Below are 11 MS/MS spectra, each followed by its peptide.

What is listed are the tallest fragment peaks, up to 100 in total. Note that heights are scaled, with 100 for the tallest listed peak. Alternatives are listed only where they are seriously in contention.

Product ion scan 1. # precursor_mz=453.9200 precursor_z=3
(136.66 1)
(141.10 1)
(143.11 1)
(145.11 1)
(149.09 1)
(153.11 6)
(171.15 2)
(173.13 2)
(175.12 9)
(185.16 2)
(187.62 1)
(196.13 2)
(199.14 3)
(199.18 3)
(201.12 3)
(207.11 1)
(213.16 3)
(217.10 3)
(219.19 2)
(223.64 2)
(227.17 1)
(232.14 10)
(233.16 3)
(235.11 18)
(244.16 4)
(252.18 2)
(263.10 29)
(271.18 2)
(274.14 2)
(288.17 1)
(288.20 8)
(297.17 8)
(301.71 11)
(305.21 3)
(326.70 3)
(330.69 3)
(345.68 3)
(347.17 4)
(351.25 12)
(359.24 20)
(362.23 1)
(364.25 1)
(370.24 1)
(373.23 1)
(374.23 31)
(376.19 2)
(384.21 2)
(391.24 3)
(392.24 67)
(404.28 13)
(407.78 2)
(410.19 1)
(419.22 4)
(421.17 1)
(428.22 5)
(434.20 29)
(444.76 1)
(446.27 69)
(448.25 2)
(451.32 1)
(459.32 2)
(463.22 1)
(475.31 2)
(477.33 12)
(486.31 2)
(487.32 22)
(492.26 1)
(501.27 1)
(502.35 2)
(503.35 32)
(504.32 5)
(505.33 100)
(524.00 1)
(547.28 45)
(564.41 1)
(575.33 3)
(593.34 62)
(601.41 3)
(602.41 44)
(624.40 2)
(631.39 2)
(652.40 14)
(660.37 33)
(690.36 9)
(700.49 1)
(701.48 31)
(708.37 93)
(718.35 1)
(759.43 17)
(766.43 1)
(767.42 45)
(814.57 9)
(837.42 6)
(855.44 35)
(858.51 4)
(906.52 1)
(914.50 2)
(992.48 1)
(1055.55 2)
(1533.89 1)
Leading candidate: [iTRAQ8plex]-SIFDFSAIR
Assignment confidence: 0.90
Other possibilities: none
Peaks accounted for: {"y1": 175.12, "y2": 288.20, "y3": 359.24, "y4": 446.27, "y4 2+": 223.64, "y5": 593.34, "y5 2+": 297.17, "y6": 708.37, "y7": 855.44, "y7 2+": 428.22, "b1": 392.24, "b2": 505.33, "b3": 652.40, "b4": 767.42, "y2-NH3": 271.18, "y5-H2O": 575.33, "y5-H2O 2+": 288.17, "y6-H2O": 690.36, "y6-H2O 2+": 345.68, "y7-H2O": 837.42, "y7-H2O 2+": 419.22, "b2-H2O": 487.32, "a1": 364.25, "a2": 477.33, "a3": 624.40, "precursor-NH3 3+": 448.25, "int. FS-CO": 207.11, "int. FS-H2O": 217.10, "int. FS": 235.11, "int. FD": 263.10, "int. IFD": 376.19, "int. DFSA": 421.17}

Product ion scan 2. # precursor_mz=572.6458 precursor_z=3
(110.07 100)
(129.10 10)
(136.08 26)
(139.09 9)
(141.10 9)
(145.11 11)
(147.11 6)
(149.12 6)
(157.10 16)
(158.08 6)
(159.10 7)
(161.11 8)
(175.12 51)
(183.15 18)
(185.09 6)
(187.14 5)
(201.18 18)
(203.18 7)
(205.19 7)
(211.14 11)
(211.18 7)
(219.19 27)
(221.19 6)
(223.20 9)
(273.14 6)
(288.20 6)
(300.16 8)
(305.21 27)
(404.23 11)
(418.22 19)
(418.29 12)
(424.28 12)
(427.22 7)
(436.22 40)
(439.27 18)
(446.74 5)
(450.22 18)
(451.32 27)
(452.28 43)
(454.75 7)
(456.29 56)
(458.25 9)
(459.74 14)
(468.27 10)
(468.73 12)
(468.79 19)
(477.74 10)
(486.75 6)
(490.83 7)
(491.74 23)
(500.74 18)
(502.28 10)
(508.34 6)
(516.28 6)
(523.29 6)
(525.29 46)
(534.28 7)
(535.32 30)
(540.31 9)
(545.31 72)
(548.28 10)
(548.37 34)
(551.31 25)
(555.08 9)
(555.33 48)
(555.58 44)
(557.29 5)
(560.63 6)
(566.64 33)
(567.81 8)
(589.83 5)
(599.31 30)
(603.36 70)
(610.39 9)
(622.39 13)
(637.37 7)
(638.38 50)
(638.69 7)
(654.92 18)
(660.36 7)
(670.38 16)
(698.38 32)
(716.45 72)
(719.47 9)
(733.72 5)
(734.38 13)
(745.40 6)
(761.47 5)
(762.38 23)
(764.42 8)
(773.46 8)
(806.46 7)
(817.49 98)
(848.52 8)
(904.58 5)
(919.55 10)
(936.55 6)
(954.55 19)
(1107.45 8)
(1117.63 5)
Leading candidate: [iTRAQ8plex]-FM[Oxidation]YHTIFPAIR
Assignment confidence: 0.99
Other possibilities: none
Peaks accounted for: {"y1": 175.12, "y2": 288.20, "y4": 456.29, "y5": 603.36, "y6": 716.45, "y7": 817.49, "y8": 954.55, "b1": 452.28, "b2": 599.31, "b3": 762.38, "b4 2+": 450.22, "b5 2+": 500.74, "b6 2+": 557.29, "y4-NH3": 439.27, "y8-H2O": 936.55, "b2-CH4SO": 535.32, "b3-CH4SO": 698.38, "b5-H2O 2+": 491.74, "b6-H2O 2+": 548.28, "a1": 424.28, "a3": 734.38, "precursor-CH4SO 3+": 551.31, "precursor-H2O 3+": 566.64, "imm(H)": 110.07, "imm(Y)": 136.08, "cleaved tag": 305.21}

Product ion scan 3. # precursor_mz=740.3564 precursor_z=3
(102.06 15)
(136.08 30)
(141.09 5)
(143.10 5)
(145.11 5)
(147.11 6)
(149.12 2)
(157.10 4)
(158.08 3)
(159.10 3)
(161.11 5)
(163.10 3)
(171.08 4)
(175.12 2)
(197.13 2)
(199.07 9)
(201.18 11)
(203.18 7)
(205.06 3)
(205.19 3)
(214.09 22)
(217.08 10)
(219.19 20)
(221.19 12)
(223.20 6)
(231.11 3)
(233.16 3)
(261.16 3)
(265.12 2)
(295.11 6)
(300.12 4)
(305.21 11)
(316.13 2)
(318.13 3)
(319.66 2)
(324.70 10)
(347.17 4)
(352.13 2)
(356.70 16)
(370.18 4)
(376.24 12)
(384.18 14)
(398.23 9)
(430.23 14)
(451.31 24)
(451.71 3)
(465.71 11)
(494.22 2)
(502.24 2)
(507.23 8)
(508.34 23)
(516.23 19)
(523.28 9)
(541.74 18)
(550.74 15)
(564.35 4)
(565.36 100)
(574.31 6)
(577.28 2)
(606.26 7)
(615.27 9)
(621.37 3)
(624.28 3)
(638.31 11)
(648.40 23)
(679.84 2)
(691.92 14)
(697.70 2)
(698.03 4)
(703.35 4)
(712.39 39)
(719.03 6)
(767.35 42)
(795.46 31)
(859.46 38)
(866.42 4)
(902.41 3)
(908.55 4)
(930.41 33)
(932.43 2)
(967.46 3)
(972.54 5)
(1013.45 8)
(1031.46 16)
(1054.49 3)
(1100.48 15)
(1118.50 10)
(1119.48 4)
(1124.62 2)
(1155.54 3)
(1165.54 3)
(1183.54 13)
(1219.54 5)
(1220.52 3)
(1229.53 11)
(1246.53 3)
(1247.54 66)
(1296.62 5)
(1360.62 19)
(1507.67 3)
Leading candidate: [iTRAQ8plex]-AM[Oxidation]DEYTSEIFM[Oxidation]GGK[iTRAQ8plex]
Assignment confidence: 0.90
Other possibilities: none
Peaks accounted for: {"y1": 451.31, "y2": 508.34, "y3": 565.36, "y4": 712.39, "y4 2+": 356.70, "y5": 859.46, "y5 2+": 430.23, "y6": 972.54, "b1": 376.24, "b2": 523.28, "b3": 638.31, "b4": 767.35, "b5": 930.41, "b6": 1031.46, "b7": 1118.50, "b8": 1247.54, "b9": 1360.62, "b10": 1507.67, "y4-CH4SO": 648.40, "y4-CH4SO 2+": 324.70, "y5-CH4SO": 795.46, "y5-CH4SO 2+": 398.23, "y6-CH4SO": 908.55, "y8-CH4SO": 1124.62, "b3-CH4SO": 574.31, "b5-CH4SO": 866.42, "b6-CH4SO": 967.46, "b6-H2O": 1013.45, "b7-CH4SO": 1054.49, "b7-H2O": 1100.48, "b8-CH4SO": 1183.54, "b8-H2O": 1229.53, "b9-CH4SO": 1296.62, "a8": 1219.54, "precursor-CH4SO 3+": 719.03, "int. SE-H2O": 199.07, "int. M[Oxidation]G": 205.06, "int. SE": 217.08, "int. IF-CO": 233.16, "int. IF": 261.16, "int. YT": 265.12, "int. FM[Oxidation]": 295.11, "int. TSE-H2O": 300.12, "int. TSE": 318.13, "imm(E)": 102.06, "imm(Y)": 136.08, "cleaved tag": 305.21}

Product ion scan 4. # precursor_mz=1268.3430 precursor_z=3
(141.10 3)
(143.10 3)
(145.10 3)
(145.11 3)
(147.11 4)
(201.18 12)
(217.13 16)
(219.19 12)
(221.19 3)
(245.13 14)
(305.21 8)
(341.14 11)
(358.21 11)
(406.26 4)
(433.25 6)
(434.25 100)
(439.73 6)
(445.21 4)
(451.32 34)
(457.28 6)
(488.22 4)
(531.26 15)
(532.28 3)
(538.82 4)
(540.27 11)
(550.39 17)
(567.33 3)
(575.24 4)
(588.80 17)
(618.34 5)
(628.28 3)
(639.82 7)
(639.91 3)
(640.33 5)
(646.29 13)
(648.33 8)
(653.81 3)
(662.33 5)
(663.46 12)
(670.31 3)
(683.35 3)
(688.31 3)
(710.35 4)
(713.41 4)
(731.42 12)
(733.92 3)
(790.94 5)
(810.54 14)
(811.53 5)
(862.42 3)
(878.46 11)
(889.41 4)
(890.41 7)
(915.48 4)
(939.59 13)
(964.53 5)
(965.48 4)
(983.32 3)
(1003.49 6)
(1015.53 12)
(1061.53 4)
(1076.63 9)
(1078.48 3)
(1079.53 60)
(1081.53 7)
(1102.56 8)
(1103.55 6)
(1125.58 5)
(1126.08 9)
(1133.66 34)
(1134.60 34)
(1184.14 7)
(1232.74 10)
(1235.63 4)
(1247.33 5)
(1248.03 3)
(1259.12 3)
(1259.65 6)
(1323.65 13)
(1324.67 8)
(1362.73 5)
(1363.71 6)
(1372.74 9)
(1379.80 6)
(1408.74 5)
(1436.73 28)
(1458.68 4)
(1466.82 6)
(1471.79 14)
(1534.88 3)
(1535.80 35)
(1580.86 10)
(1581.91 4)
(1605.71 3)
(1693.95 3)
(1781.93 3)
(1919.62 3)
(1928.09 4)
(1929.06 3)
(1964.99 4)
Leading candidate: [iTRAQ8plex]-EPSLM[Oxidation]SNPFIVPGADFSLNSFVGHEFLVK[iTRAQ8plex]
Assignment confidence: 0.99
Other possibilities: none
Peaks accounted for: {"y1": 451.32, "y2": 550.39, "y3": 663.46, "y4": 810.54, "y5": 939.59, "y6": 1076.63, "y6 2+": 538.82, "y7": 1133.66, "y7 2+": 567.33, "y8": 1232.74, "y9": 1379.80, "y10": 1466.82, "y10 2+": 733.92, "y11": 1580.86, "y11 2+": 790.94, "y12": 1693.95, "y14 2+": 964.53, "y18 2+": 1134.60, "y19 2+": 1184.14, "y22 2+": 1362.73, "b1": 434.25, "b3": 618.34, "b4": 731.42, "b5": 878.46, "b6": 965.48, "b7": 1079.53, "b9": 1323.65, "b10": 1436.73, "b11": 1535.80, "y18-H2O 2+": 1125.58, "y18-NH3 2+": 1126.08, "b4-H2O": 713.41, "b7-CH4SO": 1015.53, "b7-H2O": 1061.53, "b9-CH4SO": 1259.65, "b11-CH4SO": 1471.79, "a1": 406.26, "a10": 1408.74, "int. PF-CO": 217.13, "int. PF": 245.13, "int. PGAD": 341.14, "int. PFI": 358.21, "int. PSLM[Oxidation]": 445.21, "int. PFIV": 457.28, "int. PGADFS": 575.24, "int. PSLM[Oxidation]SN": 646.29, "cleaved tag": 305.21}

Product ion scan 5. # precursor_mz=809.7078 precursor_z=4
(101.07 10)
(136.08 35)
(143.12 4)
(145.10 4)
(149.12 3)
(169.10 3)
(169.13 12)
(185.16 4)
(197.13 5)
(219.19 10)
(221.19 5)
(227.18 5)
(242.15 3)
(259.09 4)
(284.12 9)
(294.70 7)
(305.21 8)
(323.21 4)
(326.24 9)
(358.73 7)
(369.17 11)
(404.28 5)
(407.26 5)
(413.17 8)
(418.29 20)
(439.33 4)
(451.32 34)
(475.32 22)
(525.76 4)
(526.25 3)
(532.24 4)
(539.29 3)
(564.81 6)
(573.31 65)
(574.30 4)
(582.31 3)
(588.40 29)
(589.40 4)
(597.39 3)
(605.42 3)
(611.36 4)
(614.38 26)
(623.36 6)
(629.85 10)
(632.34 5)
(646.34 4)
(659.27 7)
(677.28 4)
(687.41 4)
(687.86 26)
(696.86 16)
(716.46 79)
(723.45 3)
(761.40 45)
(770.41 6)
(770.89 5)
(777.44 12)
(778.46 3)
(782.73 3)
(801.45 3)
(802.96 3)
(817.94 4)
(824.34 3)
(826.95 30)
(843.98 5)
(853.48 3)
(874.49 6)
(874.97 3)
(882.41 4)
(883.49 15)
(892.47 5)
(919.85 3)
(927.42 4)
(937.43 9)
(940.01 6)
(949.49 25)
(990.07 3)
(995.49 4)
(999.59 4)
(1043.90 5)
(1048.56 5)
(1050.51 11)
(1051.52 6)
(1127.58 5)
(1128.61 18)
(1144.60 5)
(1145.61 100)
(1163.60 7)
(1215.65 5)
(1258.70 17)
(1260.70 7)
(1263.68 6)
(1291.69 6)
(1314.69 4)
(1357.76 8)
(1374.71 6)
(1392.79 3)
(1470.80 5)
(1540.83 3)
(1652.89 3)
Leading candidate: [iTRAQ8plex]-IGLQPADEYTFLILVIPVGDYYK[iTRAQ8plex]
Assignment confidence: 0.99
Other possibilities: none
Peaks accounted for: {"y1": 451.32, "y2": 614.38, "y3": 777.44, "y4": 892.47, "y5": 949.49, "y6": 1048.56, "y7": 1145.61, "y7 2+": 573.31, "y8": 1258.70, "y8 2+": 629.85, "y9": 1357.76, "b1": 418.29, "b2": 475.32, "b3": 588.40, "b4": 716.46, "b8": 1128.61, "b9": 1291.69, "b12": 1652.89, "b10-H2O": 1374.71, "a9": 1263.68, "int. PA": 169.10, "int. PV-CO": 169.13, "int. PV": 197.13, "int. LI": 227.18, "int. LQ": 242.15, "int. PAD": 284.12, "int. ILV": 326.24, "int. PVGD": 369.17, "int. LILV": 439.33, "int. PADEYT": 677.28, "imm(Q)": 101.07, "imm(Y)": 136.08, "cleaved tag": 305.21}

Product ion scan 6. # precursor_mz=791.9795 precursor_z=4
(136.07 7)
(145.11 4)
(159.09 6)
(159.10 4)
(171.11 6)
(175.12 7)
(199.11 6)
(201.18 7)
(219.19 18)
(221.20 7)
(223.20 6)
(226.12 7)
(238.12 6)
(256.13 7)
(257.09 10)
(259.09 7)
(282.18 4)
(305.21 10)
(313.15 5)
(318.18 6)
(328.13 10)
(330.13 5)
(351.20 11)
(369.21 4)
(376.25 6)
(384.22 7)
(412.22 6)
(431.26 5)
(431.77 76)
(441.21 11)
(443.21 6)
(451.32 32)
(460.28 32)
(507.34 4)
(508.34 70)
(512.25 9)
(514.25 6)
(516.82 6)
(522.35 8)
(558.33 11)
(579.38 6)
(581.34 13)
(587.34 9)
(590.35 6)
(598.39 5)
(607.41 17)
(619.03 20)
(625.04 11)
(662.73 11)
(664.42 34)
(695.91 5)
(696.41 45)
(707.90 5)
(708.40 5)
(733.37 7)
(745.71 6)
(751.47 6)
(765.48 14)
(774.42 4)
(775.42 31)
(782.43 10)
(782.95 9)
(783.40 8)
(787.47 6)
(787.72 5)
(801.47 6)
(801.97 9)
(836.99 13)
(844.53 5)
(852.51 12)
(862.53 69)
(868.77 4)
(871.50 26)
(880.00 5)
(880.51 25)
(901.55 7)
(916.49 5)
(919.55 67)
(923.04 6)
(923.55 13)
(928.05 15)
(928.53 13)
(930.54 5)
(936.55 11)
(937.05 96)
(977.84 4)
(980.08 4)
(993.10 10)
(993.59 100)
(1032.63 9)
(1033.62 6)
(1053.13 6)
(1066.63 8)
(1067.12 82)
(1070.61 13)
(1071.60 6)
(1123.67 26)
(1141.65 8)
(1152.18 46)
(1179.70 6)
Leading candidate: [iTRAQ8plex]-AGLNDPSK[iTRAQ8plex]PIASLIFLGPTGVGK[iTRAQ8plex]
Assignment confidence: 0.99
Other possibilities: none
Peaks accounted for: {"y1": 451.32, "y2": 508.34, "y3": 607.41, "y4": 664.42, "y5": 765.48, "y6": 862.53, "y6 2+": 431.77, "y7": 919.55, "y7 2+": 460.28, "y8": 1032.63, "y8 2+": 516.82, "y9": 1179.70, "y9 2+": 590.35, "y22 3+": 930.54, "b1": 376.25, "b5": 775.42, "b8 2+": 696.41, "b10 2+": 801.47, "b11 2+": 836.99, "b12 2+": 880.51, "b13 2+": 937.05, "b14 2+": 993.59, "b15 2+": 1067.12, "b16 2+": 1123.67, "b17 2+": 1152.18, "b12-H2O 2+": 871.50, "b13-H2O 2+": 928.05, "b13-NH3 2+": 928.53, "precursor-H2O 4+": 787.47, "precursor-NH3 4+": 787.72, "int. GL": 171.11, "int. PT": 199.11, "int. GPT-H2O": 238.12, "int. GPT": 256.13, "int. PIA": 282.18, "int. GPTG": 313.15, "int. FLG": 318.18, "int. PTGVG": 412.22, "int. IFLG": 431.26, "cleaved tag": 305.21, "b10 2+ iso1": 801.97}

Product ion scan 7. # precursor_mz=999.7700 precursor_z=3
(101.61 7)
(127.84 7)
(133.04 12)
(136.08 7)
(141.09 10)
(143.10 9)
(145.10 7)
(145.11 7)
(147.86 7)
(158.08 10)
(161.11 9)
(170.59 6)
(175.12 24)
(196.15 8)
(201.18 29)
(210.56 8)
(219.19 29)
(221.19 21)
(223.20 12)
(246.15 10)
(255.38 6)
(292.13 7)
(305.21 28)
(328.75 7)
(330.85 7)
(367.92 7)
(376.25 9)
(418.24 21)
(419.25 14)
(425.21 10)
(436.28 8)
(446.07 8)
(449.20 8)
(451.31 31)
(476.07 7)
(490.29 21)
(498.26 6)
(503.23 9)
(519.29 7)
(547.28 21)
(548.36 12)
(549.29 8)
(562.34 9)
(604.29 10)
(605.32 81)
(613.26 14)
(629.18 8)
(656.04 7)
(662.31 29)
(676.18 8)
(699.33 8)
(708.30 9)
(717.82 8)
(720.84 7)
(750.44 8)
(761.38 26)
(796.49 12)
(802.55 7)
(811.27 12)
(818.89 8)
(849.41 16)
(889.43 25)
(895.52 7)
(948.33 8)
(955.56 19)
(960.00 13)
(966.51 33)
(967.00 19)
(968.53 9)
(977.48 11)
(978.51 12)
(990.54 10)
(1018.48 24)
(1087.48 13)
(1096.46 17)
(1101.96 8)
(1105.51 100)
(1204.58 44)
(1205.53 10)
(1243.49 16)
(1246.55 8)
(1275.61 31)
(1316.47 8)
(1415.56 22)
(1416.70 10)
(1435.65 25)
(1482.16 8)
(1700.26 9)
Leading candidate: [iTRAQ8plex]-NADPM[Oxidation]C[Carbamidomethyl]SFGDFC[Carbamidomethyl]AVSEQVDEATAR
Assignment confidence: 0.99
Other possibilities: none
Peaks accounted for: {"y1": 175.12, "y2": 246.15, "y4": 418.24, "y5": 547.28, "y6": 662.31, "y7": 761.38, "y8": 889.43, "y9": 1018.48, "y10": 1105.51, "y11": 1204.58, "y12": 1275.61, "y13": 1435.65, "b1": 419.25, "b2": 490.29, "b3": 605.32, "b5": 849.41, "b7": 1096.46, "y10-H2O": 1087.48, "imm(C(cam))": 133.04}

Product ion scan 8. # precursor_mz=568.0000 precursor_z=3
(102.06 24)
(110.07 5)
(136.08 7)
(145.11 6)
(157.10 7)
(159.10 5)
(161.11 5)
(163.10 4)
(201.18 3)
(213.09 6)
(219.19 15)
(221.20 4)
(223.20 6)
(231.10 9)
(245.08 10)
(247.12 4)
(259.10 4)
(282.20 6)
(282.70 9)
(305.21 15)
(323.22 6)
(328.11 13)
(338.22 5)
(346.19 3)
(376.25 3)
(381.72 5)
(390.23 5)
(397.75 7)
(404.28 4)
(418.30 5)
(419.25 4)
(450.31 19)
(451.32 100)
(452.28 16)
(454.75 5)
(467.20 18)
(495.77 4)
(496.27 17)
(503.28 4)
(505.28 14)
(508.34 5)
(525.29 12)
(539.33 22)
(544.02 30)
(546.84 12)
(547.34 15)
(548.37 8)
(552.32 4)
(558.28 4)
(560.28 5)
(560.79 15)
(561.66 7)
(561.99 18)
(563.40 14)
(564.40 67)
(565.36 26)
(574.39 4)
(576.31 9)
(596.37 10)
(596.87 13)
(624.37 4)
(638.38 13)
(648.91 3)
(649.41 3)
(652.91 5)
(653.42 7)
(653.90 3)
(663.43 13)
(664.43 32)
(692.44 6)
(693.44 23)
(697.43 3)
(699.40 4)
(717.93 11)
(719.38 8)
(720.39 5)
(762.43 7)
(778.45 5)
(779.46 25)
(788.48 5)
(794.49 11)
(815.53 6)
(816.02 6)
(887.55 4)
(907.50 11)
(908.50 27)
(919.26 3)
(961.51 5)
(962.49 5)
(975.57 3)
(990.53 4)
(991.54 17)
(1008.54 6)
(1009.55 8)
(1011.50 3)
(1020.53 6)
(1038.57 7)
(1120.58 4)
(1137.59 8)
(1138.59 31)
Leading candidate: [iTRAQ8plex]-FLVDETELK[iTRAQ8plex]
Assignment confidence: 0.99
Other possibilities: none
Peaks accounted for: {"y1": 451.32, "y2": 564.40, "y2 2+": 282.70, "y3": 693.44, "y4": 794.49, "y4 2+": 397.75, "y6": 1038.57, "b1": 452.28, "b2": 565.36, "b3": 664.43, "b4": 779.46, "b5": 908.50, "b6": 1009.55, "b7": 1138.59, "y3-H2O 2+": 338.22, "y6-H2O": 1020.53, "b6-H2O": 991.54, "b7-H2O": 1120.58, "precursor-H2O 3+": 561.99, "int. ET-H2O": 213.09, "int. ET": 231.10, "int. DE": 245.08, "imm(E)": 102.06}

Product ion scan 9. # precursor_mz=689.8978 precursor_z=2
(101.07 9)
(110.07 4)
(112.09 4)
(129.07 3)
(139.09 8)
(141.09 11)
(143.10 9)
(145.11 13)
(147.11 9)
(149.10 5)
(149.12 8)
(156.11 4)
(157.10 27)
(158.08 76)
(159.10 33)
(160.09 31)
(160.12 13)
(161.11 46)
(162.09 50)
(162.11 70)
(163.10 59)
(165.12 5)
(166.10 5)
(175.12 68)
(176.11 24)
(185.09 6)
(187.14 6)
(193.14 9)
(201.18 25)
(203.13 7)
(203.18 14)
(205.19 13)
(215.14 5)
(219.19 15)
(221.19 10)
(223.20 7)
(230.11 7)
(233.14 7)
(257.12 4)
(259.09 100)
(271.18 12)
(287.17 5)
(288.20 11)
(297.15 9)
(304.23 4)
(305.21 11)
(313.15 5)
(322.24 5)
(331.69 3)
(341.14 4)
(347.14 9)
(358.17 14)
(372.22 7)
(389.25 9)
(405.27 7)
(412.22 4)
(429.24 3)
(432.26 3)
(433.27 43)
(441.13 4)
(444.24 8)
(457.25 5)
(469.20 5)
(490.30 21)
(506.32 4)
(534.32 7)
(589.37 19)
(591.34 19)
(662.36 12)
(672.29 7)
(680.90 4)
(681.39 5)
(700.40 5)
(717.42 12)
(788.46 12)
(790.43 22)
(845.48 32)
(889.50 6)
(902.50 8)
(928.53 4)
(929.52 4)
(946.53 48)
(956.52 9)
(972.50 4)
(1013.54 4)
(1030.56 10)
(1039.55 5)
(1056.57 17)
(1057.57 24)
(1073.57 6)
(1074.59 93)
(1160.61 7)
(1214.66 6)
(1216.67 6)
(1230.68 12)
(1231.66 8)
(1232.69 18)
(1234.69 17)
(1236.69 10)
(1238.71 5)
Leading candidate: [iTRAQ8plex]-QTGAQVTTLR
Assignment confidence: 0.99
Other possibilities: none
Peaks accounted for: {"y1": 175.12, "y2": 288.20, "y3": 389.25, "y4": 490.30, "y5": 589.37, "y6": 717.42, "y7": 788.46, "y8": 845.48, "y9": 946.53, "b1": 433.27, "b2": 534.32, "b3": 591.34, "b5": 790.43, "b6": 889.50, "y2-NH3": 271.18, "y3-NH3": 372.22, "y6-NH3": 700.40, "y9-H2O": 928.53, "a2": 506.32, "precursor-H2O 2+": 680.90, "precursor-NH3 2+": 681.39, "int. TGA": 230.11, "int. GAQ": 257.12, "int. TGAQ": 358.17, "imm(Q)": 101.07, "imm(R-NH3)": 112.09}

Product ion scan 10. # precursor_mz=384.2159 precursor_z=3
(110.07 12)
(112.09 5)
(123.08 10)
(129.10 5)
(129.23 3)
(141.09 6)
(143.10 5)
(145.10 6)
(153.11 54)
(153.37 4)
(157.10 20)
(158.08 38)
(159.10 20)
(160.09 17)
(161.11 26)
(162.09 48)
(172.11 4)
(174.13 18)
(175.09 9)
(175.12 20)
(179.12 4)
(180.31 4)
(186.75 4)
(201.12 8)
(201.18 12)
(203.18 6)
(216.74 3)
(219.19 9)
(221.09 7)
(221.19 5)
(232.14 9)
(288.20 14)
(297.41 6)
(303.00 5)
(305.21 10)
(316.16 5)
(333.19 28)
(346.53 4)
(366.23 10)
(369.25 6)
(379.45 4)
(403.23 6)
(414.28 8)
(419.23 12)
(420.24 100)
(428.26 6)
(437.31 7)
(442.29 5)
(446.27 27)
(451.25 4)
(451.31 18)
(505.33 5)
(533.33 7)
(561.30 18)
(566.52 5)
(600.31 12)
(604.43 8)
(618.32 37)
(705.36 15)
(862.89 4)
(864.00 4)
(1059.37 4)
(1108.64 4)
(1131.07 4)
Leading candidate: [iTRAQ8plex]-DIGDLTGR
Assignment confidence: 0.99
Other possibilities: none
Peaks accounted for: {"y1": 175.12, "y2": 232.14, "y3": 333.19, "y4": 446.27, "y5": 561.30, "y6": 618.32, "b1": 420.24, "b2": 533.33, "b4": 705.36, "y3-NH3": 316.16, "y4-H2O": 428.26, "y6-H2O": 600.31, "a2": 505.33, "imm(R-NH3)": 112.09}

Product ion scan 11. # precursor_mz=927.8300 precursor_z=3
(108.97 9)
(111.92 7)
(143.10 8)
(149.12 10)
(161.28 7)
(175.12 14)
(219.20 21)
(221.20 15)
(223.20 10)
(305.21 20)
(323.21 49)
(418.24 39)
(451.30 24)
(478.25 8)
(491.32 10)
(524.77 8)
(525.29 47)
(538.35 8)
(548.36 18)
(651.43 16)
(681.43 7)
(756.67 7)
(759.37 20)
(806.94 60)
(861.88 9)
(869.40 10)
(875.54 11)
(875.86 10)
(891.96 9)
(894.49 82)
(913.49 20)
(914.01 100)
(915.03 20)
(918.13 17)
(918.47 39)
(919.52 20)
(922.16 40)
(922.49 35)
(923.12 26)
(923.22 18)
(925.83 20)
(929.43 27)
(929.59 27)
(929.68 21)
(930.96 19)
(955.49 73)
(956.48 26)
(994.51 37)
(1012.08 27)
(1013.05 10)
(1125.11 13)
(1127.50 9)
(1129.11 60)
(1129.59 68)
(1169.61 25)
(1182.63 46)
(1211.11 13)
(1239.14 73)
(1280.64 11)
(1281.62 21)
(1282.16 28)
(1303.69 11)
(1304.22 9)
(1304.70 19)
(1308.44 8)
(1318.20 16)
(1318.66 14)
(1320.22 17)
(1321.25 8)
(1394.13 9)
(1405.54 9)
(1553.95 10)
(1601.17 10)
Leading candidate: [iTRAQ8plex]-GYPSIGDAK[iTRAQ8plex]DTIPVPEDGSVR
Assignment confidence: 0.90
Other possibilities: none
Peaks accounted for: {"y1": 175.12, "y4": 418.24, "y7": 759.37, "y9": 955.49, "y9 2+": 478.25, "y11": 1169.61, "y14 2+": 894.49, "y19 2+": 1129.11, "b2": 525.29, "b7": 994.51, "b10 2+": 806.94, "b12 2+": 914.01, "b14 2+": 1012.08, "b16 2+": 1125.11, "b17 2+": 1182.63, "precursor-NH3 3+": 922.16, "cleaved tag": 305.21}

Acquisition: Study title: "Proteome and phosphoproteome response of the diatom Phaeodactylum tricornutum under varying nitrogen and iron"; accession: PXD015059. The sample analysed here came from Phaeodactylum tricornutum. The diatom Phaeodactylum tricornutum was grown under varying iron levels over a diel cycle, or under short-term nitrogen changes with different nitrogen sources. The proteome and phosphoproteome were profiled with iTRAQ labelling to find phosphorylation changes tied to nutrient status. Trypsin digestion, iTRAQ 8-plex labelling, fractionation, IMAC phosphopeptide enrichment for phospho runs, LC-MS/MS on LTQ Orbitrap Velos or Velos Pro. Proteins were subjected to digestion with trypsin. Spectra were acquired on LTQ Orbitrap Velos.